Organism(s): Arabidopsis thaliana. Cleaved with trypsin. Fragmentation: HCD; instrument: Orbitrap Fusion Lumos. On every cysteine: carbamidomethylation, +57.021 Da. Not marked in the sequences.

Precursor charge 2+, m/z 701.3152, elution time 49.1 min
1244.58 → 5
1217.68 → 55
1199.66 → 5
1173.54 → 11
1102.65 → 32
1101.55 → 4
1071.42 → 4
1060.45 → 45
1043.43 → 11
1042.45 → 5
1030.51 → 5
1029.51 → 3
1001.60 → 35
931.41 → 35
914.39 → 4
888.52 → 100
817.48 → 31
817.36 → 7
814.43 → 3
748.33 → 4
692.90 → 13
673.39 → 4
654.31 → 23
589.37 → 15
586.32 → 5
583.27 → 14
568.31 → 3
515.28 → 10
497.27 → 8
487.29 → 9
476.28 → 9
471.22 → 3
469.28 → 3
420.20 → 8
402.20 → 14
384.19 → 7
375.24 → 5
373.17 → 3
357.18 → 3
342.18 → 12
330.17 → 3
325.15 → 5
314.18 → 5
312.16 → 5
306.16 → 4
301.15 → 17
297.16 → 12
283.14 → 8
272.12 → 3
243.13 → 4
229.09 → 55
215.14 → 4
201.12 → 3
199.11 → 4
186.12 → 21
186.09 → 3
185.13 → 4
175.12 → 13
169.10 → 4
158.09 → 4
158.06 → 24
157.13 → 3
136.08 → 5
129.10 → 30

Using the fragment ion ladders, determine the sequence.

The precursor is at m/z 701.3152, its charge is 2+, and its neutral mass is 1400.616 Da.

y-ion series, C-terminus onward, starting at 19.018 (water plus a proton):
y1 175.12: +156.10 = R
y2 306.16: +131.04 = M
y3 420.20: +114.04 = N
y4 583.27: +163.07 = Y
y5 654.31: +71.04 = A
y6 817.36: +163.05 = Y
y7 931.41: +114.05 = N
y8 1060.45: +129.04 = E
y9 1173.54: +113.09 = L/I
y10 1244.58: +71.04 = A
From the end of the y ladder to the whole peptide (MH+): 157.04 = N with the terminal +43.01

b ions in order from the N-terminus, measured from a proton (1.007):
b1 158.06: +157.05 = N with the terminal +43.01
b2 229.09: +71.03 = A
b3 342.18: +113.09 = L/I
b4 471.22: +129.04 = E
b6 748.33: +277.11 = a gap (could be N + Y, in either order)

The matching peptide is (+43.01)-NALENYAYNMR; 1400.614 Da is its calculated mass. The masses do not tell L from I, so that choice is not read from the ladders.

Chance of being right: 0.85
Assigned peaks: y1 175.12 | y2 306.16 | y3 420.20 | y4 583.27 | y5 654.31 | y6 817.36 | y7 931.41 | y8 1060.45 | y9 1173.54 | y10 1244.58 | b1 158.06 | b2 229.09 | b3 342.18 | b4 471.22 | b6 748.33 | y1-NH3 158.09 | y7-NH3 914.39 | y8-H2O 1042.45 | y8-NH3 1043.43 | b3-NH3 325.15 | a3 314.18 | internal-LEN 357.18 | Y immonium 136.08